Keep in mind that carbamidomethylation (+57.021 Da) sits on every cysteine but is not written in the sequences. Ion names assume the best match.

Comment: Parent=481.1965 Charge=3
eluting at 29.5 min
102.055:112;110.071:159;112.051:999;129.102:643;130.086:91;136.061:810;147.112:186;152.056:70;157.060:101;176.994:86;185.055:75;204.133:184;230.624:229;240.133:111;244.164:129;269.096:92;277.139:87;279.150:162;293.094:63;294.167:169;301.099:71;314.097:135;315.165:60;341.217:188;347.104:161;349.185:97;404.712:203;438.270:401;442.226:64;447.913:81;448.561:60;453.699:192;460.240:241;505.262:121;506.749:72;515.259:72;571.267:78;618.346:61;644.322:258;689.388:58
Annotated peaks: 102.06 (Imm-E); 129.10 (y1-H2O+); 130.09 (y1-NH3+); 147.11 (y1+); 185.06 (b2-H3PO4+); 204.13 (y2+); 314.10 (b3-H3PO4+); 315.17 (y3-H2O+); 442.23 (y8-H2O++); 506.75 (y9-H2O++); 571.27 (y10-H2O++); 644.32 (y6+)
Sequences that fit:
- S(+79.97)DEEEKPDVEGK | strong
Modifications: phosphorylation on S1; Calculated mass: 1440.5657 Da; Cleavages seen: 3 of 11; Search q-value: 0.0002; Precursor neutral mass: 1440.568 Da

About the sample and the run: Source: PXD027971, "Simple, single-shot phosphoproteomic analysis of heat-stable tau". The study's record names Macaca mulatta and Rattus norvegicus. Protease used: trypsin. Mass spectrometer used: Q Exactive.